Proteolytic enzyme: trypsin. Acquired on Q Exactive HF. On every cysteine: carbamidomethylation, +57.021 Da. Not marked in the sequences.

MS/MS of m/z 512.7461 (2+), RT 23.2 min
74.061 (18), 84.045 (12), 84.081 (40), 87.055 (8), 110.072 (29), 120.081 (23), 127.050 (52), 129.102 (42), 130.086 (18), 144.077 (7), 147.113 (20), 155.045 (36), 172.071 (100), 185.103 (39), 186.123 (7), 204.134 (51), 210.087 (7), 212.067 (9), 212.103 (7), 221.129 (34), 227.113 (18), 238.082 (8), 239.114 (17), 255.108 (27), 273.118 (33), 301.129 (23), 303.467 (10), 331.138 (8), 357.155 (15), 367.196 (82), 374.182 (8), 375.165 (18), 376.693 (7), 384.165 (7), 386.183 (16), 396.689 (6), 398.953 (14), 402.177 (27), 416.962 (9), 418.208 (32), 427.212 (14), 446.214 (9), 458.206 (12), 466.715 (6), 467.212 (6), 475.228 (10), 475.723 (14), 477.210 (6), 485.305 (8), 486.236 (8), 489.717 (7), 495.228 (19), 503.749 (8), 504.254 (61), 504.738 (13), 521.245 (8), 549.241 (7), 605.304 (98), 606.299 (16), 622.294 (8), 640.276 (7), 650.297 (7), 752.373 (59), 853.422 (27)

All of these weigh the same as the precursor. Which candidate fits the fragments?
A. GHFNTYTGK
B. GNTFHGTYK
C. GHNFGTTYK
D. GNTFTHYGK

D, GNTFTHYGK.

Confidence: 99%
Annotated peaks:
y1: 147.113
y2: 204.134
y3: 367.196
y4: 504.254
y5: 605.304
y6: 752.373
y6++: 376.693
y7: 853.422
y7++: 427.212
b2: 172.071
b3: 273.118
b5: 521.245
y1-H2O: 129.102
y1-NH3: 130.086
y2-H2O: 186.123
y7-H2O++: 418.208
y8-H2O++: 475.228
y8-NH3++: 475.723
b2-NH3: 155.045
b3-H2O: 255.108
b4-H2O: 402.177
b6-H2O: 640.276
a2: 144.077
p-H2O++: 503.749
int. TH: 239.114
int. HY: 301.129
int. FTH: 386.183
T immonium: 74.061
K-NH3 immonium: 84.081
N immonium: 87.055
H immonium: 110.072
F immonium: 120.081